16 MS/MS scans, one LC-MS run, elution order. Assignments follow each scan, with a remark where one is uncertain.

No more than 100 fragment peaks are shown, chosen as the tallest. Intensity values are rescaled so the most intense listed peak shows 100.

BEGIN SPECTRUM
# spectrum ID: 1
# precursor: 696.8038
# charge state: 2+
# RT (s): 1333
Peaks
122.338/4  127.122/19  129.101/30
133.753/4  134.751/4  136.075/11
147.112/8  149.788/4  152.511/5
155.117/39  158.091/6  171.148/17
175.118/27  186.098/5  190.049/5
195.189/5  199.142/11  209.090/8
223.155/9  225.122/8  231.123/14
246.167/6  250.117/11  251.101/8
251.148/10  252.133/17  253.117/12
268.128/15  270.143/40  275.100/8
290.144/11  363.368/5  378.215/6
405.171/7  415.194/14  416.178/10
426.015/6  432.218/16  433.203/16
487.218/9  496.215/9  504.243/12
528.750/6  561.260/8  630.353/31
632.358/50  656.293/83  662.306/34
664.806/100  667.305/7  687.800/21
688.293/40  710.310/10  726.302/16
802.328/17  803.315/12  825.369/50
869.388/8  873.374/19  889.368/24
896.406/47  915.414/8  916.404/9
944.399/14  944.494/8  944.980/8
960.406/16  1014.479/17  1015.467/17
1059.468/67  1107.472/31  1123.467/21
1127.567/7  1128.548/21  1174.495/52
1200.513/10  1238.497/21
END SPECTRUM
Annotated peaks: 175.12 y1 +R, 496.22 y4 +SSM[Oxidation], 726.30 y6 +TE, 889.37 y7 +Y, 960.41 y8 +A, 1123.47 y9 +Y, 1238.50 y10 +D, 155.12 b1 +[Delta:H(2)C(2)]-K, 270.14 b2 +D, 433.20 b3 +Y, 504.24 b4 +A, 667.31 b5 +Y, 158.09 y1-NH3, 432.22 y4-CH4SO, 561.26 y5-CH4SO, 662.31 y6-CH4SO, 825.37 y7-CH4SO, 896.41 y8-CH4SO, 1059.47 y9-CH4SO, 1174.50 y10-CH4SO, 252.13 b2-H2O, 253.12 b2-NH3, 415.19 b3-H2O, 416.18 b3-NH3, 487.22 b4-NH3, 127.12 a1, 664.81 parent-CH4SO++, 687.80 parent-H2O++, 688.29 parent-NH3++, 136.08 imm(Y)
Peptide call: [Delta:H(2)C(2)]-KDYAYTESSM[Oxidation]R, 0.90
Share of listed intensity explained: 56%

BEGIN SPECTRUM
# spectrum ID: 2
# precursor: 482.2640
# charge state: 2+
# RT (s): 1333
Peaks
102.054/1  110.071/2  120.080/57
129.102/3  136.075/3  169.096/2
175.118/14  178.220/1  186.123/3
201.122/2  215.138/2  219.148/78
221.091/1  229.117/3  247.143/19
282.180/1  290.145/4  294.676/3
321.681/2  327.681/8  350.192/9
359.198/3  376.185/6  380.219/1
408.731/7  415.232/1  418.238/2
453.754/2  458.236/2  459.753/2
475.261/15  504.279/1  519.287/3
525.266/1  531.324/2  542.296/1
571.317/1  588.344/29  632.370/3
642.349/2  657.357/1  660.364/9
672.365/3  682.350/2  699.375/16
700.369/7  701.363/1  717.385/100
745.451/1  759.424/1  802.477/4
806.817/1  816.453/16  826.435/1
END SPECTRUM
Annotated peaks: 175.12 y1 +R, 290.15 y2 +D, 475.26 y3 +K[Carbamidomethyl], 588.34 y4 +L, 294.68 y4++, 717.39 y5 +E, 359.20 y5++, 816.45 y6 +V, 408.73 y6++, 247.14 b2 +FV, 376.19 b3 +E, 458.24 y3-NH3, 571.32 y4-NH3, 699.38 y5-H2O, 350.19 y5-H2O++, 657.36 b5-NH3, 219.15 a2, 201.12 internal VE-CO, 229.12 internal VE, 102.05 imm(E), 120.08 imm(F)
Peptide call: FVELK[Carbamidomethyl]DR, 0.75 or something else, 0.25

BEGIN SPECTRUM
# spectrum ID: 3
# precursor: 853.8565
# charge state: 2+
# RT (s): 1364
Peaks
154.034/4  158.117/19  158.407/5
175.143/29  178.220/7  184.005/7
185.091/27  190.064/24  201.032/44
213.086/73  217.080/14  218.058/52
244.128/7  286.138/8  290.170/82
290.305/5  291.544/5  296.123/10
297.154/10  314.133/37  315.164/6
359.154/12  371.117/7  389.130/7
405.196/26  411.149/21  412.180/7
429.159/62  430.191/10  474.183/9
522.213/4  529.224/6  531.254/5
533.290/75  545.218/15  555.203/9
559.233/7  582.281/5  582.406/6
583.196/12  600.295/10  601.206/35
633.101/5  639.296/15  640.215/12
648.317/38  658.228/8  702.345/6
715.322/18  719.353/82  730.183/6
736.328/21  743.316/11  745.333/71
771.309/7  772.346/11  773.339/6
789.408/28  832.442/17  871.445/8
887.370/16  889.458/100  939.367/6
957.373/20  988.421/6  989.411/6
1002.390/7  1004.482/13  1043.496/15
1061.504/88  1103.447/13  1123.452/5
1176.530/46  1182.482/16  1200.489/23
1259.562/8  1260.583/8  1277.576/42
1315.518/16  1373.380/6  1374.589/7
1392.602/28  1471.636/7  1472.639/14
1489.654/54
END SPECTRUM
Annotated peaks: no ion series assigned
Peptide call: none found

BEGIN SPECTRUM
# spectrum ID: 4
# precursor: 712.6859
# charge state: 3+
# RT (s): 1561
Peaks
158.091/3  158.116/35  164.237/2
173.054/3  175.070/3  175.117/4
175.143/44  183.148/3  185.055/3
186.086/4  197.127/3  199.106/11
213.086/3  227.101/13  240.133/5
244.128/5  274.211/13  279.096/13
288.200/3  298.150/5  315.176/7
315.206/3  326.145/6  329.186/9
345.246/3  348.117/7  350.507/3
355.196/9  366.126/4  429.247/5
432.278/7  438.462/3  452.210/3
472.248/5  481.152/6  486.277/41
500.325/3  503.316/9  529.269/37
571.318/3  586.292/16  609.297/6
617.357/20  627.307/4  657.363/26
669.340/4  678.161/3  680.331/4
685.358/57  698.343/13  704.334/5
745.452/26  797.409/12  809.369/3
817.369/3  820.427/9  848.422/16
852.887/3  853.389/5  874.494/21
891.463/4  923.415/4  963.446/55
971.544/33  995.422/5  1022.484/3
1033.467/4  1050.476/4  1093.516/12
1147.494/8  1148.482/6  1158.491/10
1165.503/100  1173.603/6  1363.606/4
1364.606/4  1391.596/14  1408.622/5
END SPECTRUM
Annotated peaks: no ion series assigned
Peptide call: none found

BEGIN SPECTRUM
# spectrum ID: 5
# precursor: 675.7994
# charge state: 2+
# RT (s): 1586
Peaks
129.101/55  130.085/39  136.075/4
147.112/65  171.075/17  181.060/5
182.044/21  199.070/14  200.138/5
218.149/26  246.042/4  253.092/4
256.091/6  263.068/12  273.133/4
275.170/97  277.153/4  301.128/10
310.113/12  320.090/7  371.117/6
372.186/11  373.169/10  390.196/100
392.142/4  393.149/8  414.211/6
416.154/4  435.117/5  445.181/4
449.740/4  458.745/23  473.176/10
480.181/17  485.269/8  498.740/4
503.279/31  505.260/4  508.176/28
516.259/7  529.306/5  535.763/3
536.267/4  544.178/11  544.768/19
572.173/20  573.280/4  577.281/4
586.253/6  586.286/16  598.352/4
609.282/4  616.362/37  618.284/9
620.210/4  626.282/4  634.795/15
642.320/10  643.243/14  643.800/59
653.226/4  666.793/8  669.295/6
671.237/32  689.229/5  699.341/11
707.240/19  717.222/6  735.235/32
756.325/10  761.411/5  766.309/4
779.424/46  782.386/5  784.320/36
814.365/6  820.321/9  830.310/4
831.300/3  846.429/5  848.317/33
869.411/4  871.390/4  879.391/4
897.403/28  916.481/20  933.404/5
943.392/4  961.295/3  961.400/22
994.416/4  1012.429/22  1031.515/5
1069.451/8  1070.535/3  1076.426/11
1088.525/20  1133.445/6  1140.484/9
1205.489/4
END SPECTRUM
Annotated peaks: 147.11 y1 +K, 218.15 y2 +A, 275.17 y3 +G, 390.20 y4 +N[Deamidated], 503.28 y5 +L, 616.36 y6 +L, 779.42 y7 +Y, 916.48 y8 +H, 458.75 y8++, 1031.52 y9 +D, 516.26 y9++, 1088.53 y10 +G, 544.77 y10++, 618.28 y11++ +M[Oxidation], 263.07 b2 +DM[Oxidation], 320.09 b3 +G, 435.12 b4 +D, 572.17 b5 +H, 735.24 b6 +Y, 848.32 b7 +L, 961.40 b8 +L, 1076.43 b9 +N[Deamidated], 1133.45 b10 +G, 129.10 y1-H2O, 130.09 y1-NH3, 200.14 y2-H2O, 372.19 y4-H2O, 373.17 y4-NH3, 535.76 y10-H2O++, 586.29 y11-CH4SO++, 609.28 y11-H2O++, 199.07 b2-CH4SO, 256.09 b3-CH4SO, 371.12 b4-CH4SO, 508.18 b5-CH4SO, 671.24 b6-CH4SO, 717.22 b6-H2O, 784.32 b7-CH4SO, 830.31 b7-H2O, 897.40 b8-CH4SO, 943.39 b8-H2O, 1012.43 b9-CH4SO, 1069.45 b10-CH4SO, 1140.48 b11-CH4SO, 544.18 a5, 707.24 a6, 820.32 a7, 933.40 a8, 643.80 parent-CH4SO++, 666.79 parent-H2O++, 253.09 internal DH, 273.13 internal HY-CO, 277.15 internal YL, 301.13 internal HY, 310.11 internal GDH, 414.21 internal HYL, 416.15 internal DHY, 473.18 internal GDHY, 505.26 internal YLLN[Deamidated], 136.08 imm(Y), 536.27 y10-H2O++ iso1
Peptide call: DM[Oxidation]GDHYLLN[Deamidated]GAK, 0.99
Share of listed intensity explained: 82%

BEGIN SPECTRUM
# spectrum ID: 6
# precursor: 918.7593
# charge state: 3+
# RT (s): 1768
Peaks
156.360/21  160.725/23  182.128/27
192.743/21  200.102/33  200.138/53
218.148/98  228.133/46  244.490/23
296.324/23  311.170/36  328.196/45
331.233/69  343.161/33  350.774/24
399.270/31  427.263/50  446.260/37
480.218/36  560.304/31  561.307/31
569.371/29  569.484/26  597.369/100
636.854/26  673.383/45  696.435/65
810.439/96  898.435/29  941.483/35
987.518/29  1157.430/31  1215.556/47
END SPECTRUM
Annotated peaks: 218.15 y2 +AK, 331.23 y3 +L, 446.26 y4 +D, 560.30 y5 +N, 673.38 y6 +L, 810.44 y7 +H, 941.48 y8 +M, 1215.56 y10 +C[Carbamidomethyl]N, 200.14 b2 +KA, 328.20 b3 +Q, 427.26 b4 +V, 597.37 b6 +GI, 696.44 b7 +V, 987.52 b10 +SM[Oxidation]G, 182.13 b2-H2O, 311.17 b3-NH3, 399.27 a4, 569.37 a6, 200.10 internal AQ, 228.13 internal QV, 343.16 internal LND, 480.22 internal HLND, 561.31 y5 iso1
Peptide call: KAQVGIVSM[Oxidation]GYDGNTC[Carbamidomethyl]NMHLNDLAK picked at isotope +2, 0.75 or KAQVGIVSM[Oxidation]GYDGN[Deamidated]TC[Carbamidomethyl]NMHLNDLAK picked at isotope +1, 0.15

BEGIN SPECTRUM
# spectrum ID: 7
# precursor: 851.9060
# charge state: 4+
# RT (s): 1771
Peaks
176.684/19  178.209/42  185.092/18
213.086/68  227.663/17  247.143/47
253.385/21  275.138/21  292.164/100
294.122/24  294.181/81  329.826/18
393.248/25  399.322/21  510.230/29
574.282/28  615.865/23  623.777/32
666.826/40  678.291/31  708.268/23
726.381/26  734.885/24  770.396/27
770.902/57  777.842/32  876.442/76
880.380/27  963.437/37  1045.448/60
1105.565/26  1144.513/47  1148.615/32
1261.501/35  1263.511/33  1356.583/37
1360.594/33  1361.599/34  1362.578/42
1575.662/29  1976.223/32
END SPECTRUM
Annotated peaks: 294.18 y2 +FK, 393.25 y3 +V, 734.89 y13++, 770.40 y14++ +A, 876.44 y16++ +PD, 292.16 b2 +YK, 510.23 b3 +W[Dioxidation], 678.29 b11++, 777.84 b14++ +AAG, 275.14 b2-NH3
Peptide call: YKW[Dioxidation]SVSGDREDAAGVPDAPSHFQHTAGLVFK, 0.40 or something else, 0.60

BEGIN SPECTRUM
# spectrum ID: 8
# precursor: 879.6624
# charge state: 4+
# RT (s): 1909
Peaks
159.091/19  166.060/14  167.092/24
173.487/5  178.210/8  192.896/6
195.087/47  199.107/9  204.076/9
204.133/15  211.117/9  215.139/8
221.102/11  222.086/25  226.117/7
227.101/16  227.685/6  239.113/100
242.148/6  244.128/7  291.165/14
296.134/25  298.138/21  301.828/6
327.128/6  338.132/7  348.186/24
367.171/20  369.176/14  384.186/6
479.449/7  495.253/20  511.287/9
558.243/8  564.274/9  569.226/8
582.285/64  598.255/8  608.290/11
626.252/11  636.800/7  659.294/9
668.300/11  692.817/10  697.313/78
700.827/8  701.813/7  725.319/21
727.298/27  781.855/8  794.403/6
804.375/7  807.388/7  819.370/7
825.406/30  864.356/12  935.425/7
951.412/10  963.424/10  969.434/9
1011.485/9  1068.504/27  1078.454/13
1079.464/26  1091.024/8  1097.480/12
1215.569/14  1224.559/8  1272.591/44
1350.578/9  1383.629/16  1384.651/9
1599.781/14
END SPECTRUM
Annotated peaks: 204.13 y2 +GK, 291.17 y3 +S, 348.19 y4 +G, 495.25 y5 +F, 582.29 y6 +S, 697.31 y7 +N[Deamidated], 825.41 y8 +K, 1011.49 y9 +W, 1068.50 y10 +G, 1215.57 y11 +F, 608.29 y11++, 1272.59 y12 +G, 636.80 y12++, 700.83 y13++ +Q, 1091.02 y21++, 239.11 b2 +TH, 296.13 b3 +G, 367.17 b4 +A, 727.30 b8, 864.36 b9 +H, 963.42 b10 +V, 1078.45 b11 +D, 668.30 b13++ +KE, 1224.56 b24++, 564.27 y6-H2O, 807.39 y8-H2O, 1383.63 y13-NH3, 221.10 b2-H2O, 659.29 b13-H2O++, 211.12 a2, 935.43 a10, 167.09 internal HG-CO, 195.09 internal HG, 199.11 internal EP-CO, 227.10 internal EP, 242.15 internal LQ, 244.13 internal DK, 298.14 internal PEA, 369.18 internal PEAA, 159.09 imm(W)
Peptide call: THGAASSDHVDKEPEAAGLELQGFGWKN[Deamidated]SFGSGK, 0.99
Share of listed intensity explained: 72%

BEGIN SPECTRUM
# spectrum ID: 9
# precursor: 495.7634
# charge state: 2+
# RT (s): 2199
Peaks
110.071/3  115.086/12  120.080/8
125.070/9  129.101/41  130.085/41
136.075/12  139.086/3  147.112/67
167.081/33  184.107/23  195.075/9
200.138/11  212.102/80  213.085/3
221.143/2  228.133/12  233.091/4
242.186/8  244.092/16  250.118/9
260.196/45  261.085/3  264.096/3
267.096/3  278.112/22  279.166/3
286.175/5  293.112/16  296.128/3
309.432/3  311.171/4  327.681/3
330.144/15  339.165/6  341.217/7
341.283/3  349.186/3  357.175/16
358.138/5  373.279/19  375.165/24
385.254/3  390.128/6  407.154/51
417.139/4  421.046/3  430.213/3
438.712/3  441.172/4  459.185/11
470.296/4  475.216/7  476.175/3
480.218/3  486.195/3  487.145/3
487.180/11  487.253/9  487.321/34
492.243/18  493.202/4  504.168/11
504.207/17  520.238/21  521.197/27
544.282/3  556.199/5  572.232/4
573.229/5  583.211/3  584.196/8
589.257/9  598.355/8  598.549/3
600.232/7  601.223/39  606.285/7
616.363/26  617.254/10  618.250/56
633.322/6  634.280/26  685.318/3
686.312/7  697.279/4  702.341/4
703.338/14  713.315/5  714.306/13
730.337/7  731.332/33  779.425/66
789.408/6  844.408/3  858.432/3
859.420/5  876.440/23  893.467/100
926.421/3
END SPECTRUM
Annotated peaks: 147.11 y1 +K, 260.20 y2 +L, 373.28 y3 +I, 487.32 y4 +N, 616.36 y5 +E, 779.43 y6 +Y, 893.47 y7 +N, 212.10 b2 +PN, 375.17 b3 +Y, 504.21 b4 +E, 618.25 b5 +N, 731.33 b6 +I, 844.41 b7 +L, 129.10 y1-H2O, 130.09 y1-NH3, 242.19 y2-H2O, 470.30 y4-NH3, 598.36 y5-H2O, 876.44 y7-NH3, 195.08 b2-NH3, 358.14 b3-NH3, 486.20 b4-H2O, 487.18 b4-NH3, 600.23 b5-H2O, 601.22 b5-NH3, 713.32 b6-H2O, 714.31 b6-NH3, 184.11 a2, 703.34 a6, 487.25 parent-NH3++, 200.14 internal NI-CO, 228.13 internal NI, 244.09 internal EN, 250.12 internal NY-CO, 278.11 internal NY, 293.11 internal YE, 339.17 internal ENI-H2O, 341.22 internal NIL, 357.18 internal ENI, 407.15 internal NYE, 520.24 internal YENI, 521.20 internal NYEN, 136.08 imm(Y)
Peptide call: PNYENILK, 0.99
Share of listed intensity explained: 75%

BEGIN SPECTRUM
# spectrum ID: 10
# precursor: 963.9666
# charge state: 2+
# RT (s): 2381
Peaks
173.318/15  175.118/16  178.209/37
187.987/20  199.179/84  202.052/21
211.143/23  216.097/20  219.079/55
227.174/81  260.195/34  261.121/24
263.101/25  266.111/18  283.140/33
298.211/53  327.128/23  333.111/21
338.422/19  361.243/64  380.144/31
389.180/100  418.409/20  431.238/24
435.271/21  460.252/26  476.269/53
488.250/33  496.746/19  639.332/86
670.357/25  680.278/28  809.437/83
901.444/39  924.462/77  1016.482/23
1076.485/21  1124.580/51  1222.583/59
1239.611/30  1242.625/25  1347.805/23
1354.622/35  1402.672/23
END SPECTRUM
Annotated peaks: 260.20 y2 +LK, 361.24 y3 +T, 476.27 y4 +D, 639.33 y5 +Y, 809.44 y7 +GI, 924.46 y8 +D, 1124.58 y10 +SI, 1239.61 y11 +D, 1354.62 y12 +D, 227.17 b2 +LL, 298.21 b3 +A, 1222.58 y11-NH3, 199.18 a2, 219.08 internal AM[Oxidation], 380.14 internal YDT
Peptide call: LLAM[Oxidation]QDDSIDGIYDTLK, 0.99
Share of listed intensity explained: 53%

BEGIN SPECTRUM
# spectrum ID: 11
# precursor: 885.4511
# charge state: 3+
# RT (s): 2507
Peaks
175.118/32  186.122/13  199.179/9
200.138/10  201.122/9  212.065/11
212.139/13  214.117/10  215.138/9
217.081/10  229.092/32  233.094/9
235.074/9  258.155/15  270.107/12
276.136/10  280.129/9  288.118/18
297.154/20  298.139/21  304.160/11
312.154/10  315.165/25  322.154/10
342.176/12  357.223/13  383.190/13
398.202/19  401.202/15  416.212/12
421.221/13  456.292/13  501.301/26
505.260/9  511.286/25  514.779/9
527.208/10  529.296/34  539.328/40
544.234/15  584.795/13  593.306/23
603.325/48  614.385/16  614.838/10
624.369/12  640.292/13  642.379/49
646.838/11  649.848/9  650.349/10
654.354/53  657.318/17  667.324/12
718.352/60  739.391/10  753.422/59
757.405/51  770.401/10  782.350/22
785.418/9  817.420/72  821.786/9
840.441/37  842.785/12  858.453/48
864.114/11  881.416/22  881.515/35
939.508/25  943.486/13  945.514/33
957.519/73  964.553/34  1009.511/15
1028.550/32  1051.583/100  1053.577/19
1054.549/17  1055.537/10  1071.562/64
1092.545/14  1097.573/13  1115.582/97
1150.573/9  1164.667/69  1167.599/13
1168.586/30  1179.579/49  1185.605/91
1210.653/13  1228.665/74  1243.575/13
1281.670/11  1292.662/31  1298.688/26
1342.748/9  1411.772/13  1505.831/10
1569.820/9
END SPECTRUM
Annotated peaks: 175.12 y1 +R, 667.32 y5, 782.35 y6 +D, 881.42 y7 +V, 1009.51 y8 +K, 505.26 y8++, 1243.58 y10 +SM[Oxidation], 186.12 b2 +KG, 315.17 b3 +E, 416.21 b4 +T, 529.30 b5 +L, 642.38 b6 +I, 757.41 b7 +D, 858.45 b8 +T, 957.52 b9 +V, 1071.56 b10 +N, 1185.61 b11 +N, 593.31 b11++, 1298.69 b12 +I, 649.85 b12++, 1411.77 b13 +L, 1092.55 y9-CH4SO, 1179.58 y10-CH4SO, 1292.66 y11-CH4SO, 297.15 b3-H2O, 298.14 b3-NH3, 398.20 b4-H2O, 511.29 b5-H2O, 624.37 b6-H2O, 739.39 b7-H2O, 840.44 b8-H2O, 421.22 b8-NH3++, 939.51 b9-H2O, 1167.60 b11-H2O, 1168.59 b11-NH3, 584.80 b11-NH3++, 1281.67 b12-NH3, 501.30 a5, 614.39 a6, 864.11 parent-CH4SO+++, 270.11 internal GET-H2O, 288.12 internal GET, 342.18 internal NNI, 401.20 internal GETL, 650.35 b12++ iso1
Peptide call: KGETLIDTVNNILSM[Oxidation]KVDM[Dioxidation]VVMR, 0.50 or KGETLIDTVNNILSM[Oxidation]KVDMVVM[Dioxidation]R, 0.40

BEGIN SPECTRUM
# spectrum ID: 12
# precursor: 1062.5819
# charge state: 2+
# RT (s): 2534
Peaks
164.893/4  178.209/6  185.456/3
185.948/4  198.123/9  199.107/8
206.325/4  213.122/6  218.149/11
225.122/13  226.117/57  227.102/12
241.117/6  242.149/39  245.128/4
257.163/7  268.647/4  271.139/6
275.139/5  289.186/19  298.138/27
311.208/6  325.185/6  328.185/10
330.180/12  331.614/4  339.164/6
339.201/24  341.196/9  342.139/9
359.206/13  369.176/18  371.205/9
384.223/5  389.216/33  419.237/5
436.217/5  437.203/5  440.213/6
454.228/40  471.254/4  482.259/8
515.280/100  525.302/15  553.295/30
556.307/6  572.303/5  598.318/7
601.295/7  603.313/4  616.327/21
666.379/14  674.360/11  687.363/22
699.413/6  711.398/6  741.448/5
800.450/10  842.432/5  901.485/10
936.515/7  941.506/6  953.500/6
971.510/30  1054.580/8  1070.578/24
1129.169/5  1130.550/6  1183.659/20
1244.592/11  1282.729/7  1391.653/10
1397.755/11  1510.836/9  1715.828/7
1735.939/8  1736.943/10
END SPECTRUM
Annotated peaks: 218.15 y2 +AK, 289.19 y3 +A, 515.28 y5 +PE, 616.33 y6 +T, 687.36 y7 +A, 800.45 y8 +I, 971.51 y10 +GN, 1070.58 y11 +V, 1183.66 y12 +I, 1282.73 y13 +V, 1397.76 y14 +D, 1510.84 y15 +I, 1735.94 y17 +PQ, 242.15 b2 +[Delta:H(2)C(2)]-SK, 389.22 b3 +F, 842.43 b7, 941.51 b8 +V, 1054.58 b9 +I, 598.32 y6-H2O, 953.50 y10-H2O, 225.12 b2-NH3, 371.21 b3-H2O, 198.12 internal PQ-CO, 199.11 internal TP, 226.12 internal PQ, 227.10 internal PE, 245.13 internal FP, 271.14 internal VGN, 298.14 internal PEA, 328.19 internal IDV, 339.20 internal PQI, 369.18 internal PEAA, 384.22 internal IVGN, 454.23 internal PQID, 553.30 internal PQIDV, 666.38 internal PQIDVI, 1736.94 y17 iso1
Peptide call: [Delta:H(2)C(2)]-SKFPQIDVIVGNIATPEAAK, 0.70 or something else, 0.30

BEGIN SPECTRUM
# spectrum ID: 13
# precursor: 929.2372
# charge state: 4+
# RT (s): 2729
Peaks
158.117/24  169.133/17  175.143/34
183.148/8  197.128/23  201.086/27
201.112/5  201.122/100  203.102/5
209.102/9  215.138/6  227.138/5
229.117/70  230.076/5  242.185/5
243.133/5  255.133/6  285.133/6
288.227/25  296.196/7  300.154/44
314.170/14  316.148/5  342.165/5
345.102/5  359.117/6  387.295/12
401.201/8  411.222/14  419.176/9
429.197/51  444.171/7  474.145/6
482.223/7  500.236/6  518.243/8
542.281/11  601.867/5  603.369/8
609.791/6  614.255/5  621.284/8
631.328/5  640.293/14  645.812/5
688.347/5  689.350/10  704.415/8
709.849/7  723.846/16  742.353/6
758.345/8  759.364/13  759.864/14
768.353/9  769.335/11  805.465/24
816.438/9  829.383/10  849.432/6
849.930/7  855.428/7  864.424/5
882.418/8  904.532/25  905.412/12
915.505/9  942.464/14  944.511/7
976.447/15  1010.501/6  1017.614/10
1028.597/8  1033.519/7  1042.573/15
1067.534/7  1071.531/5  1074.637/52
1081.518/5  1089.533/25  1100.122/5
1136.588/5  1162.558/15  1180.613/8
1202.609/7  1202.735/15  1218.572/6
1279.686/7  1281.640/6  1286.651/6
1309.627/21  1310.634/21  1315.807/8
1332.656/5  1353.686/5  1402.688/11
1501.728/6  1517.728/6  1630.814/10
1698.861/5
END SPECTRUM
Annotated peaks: no ion series assigned
Peptide call: no confident match

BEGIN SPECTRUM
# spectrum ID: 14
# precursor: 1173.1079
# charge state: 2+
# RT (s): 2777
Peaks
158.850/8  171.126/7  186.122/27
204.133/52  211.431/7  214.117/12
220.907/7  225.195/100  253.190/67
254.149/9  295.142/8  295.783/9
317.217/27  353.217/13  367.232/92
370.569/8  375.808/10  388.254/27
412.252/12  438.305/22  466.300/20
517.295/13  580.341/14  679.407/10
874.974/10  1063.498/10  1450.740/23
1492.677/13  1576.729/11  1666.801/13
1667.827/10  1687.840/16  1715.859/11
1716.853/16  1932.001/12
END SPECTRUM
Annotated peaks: 204.13 y2 +GK, 317.22 y3 +L, 388.25 y4 +A, 517.30 y5 +E, 1450.74 y13, 253.19 b2 +[Delta:H(2)C(2)]-LI, 367.23 b3 +N, 466.30 b4 +V, 580.34 b5 +N, 679.41 b6 +V, 1715.86 b15, 186.12 y2-H2O, 225.20 a2, 438.31 a4, 214.12 internal NV, 1716.85 b15 iso1
Peptide call: [Delta:H(2)C(2)]-LINVNVTDIRDESGYIEALGK, 0.90
Share of listed intensity explained: 73%

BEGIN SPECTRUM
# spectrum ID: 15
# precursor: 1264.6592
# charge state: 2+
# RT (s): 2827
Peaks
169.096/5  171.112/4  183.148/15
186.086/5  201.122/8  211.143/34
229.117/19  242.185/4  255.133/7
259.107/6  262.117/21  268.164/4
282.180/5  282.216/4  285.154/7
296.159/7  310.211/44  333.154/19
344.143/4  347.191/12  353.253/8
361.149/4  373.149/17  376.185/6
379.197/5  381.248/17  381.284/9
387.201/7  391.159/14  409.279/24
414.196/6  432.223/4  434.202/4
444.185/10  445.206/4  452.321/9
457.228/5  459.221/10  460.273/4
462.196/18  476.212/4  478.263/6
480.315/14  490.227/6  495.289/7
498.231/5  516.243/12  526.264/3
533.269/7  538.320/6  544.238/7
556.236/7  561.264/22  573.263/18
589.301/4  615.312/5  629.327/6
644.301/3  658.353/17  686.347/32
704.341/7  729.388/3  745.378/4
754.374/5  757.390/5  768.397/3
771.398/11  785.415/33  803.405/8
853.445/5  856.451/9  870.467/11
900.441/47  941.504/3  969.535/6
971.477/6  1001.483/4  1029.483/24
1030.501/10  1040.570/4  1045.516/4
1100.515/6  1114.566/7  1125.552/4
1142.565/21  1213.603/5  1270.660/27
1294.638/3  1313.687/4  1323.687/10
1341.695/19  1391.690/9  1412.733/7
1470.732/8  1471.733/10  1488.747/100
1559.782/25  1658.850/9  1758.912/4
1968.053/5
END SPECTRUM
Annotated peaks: 347.19 y3 +KAE, 460.27 y4 +L, 704.34 y6 +DE, 803.41 y7 +V, 1294.64 y11, 1391.69 y12 +P, 1488.75 y13 +P, 1559.78 y14 +A, 1658.85 y15 +V, 1968.05 y18 +PLV, 229.12 b2 +VE, 376.19 b3 +F, 490.23 b4 +N, 561.26 b5 +A, 771.40 b7 +PL, 870.47 b8 +V, 969.54 b9 +V, 1040.57 b10 +A, 1470.73 y13-H2O, 1471.73 y13-NH3, 544.24 b5-NH3, 754.37 b7-NH3, 853.45 b8-NH3, 201.12 a2, 533.27 a5, 268.16 internal VAP, 282.18 internal APL, 296.16 internal PPT, 310.21 internal PLV, 333.15 internal FNA, 344.14 internal VDE, 373.15 internal EFN-H2O, 381.25 internal APLV, 391.16 internal EFN, 409.28 internal PLVV, 457.23 internal IVDE, 459.22 internal PPTY, 462.20 internal EFNA, 476.21 internal PTYN, 480.32 internal PLVVA, 573.26 internal PPTYN, 686.35 internal PPTYNI
Peptide call: VEFNAPLVVAPPTYNIVDELKAE, 0.99
Share of listed intensity explained: 52%

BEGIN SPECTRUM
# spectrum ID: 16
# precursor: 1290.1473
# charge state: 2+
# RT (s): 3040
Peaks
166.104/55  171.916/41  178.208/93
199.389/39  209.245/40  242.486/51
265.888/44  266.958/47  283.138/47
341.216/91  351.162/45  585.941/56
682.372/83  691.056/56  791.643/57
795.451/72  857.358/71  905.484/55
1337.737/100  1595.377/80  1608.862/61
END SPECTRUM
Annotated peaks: 682.37 y6, 795.45 y7 +L, 1337.74 y12, 1608.86 y15 +AAE, 857.36 b9, 283.14 internal PNA
Peptide call: DSN[Deamidated]GNPTGLLAAEPNAFILYSTLAK picked at isotope +1, 0.50 or DSNGN[Deamidated]PTGLLAAEPNAFILYSTLAK picked at isotope +1, 0.10 or something else, 0.40

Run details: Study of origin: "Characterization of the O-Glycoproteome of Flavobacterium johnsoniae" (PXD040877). Sample from Flavobacterium johnsoniae UW101. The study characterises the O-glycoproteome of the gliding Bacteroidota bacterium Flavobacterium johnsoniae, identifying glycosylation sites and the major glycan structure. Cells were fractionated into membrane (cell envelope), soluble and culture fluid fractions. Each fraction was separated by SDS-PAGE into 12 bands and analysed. Sample conditions: strain: UW101; material: soluble fraction; extract: SDS-PAGE gel bands, trypsin digest. The protease used was trypsin. Spectra from Orbitrap Fusion Lumos.